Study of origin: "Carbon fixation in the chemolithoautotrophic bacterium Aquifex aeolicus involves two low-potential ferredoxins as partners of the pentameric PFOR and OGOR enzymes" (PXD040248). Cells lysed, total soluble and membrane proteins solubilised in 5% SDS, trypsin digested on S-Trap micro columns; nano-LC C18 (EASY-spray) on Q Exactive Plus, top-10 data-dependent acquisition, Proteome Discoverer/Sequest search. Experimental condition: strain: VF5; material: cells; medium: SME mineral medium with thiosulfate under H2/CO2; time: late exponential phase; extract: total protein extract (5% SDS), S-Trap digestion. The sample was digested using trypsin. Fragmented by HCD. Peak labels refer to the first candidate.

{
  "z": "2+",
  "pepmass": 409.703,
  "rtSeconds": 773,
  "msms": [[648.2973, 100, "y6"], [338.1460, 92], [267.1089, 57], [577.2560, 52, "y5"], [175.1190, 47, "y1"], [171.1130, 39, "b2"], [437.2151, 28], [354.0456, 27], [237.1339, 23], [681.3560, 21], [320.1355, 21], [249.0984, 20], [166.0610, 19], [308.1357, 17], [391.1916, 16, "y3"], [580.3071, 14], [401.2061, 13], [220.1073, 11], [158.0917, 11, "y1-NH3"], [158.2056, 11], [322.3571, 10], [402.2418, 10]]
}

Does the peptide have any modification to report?
The answer is no.

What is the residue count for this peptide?
8 amino acid residues.

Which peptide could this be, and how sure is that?
GLAGESER [99%]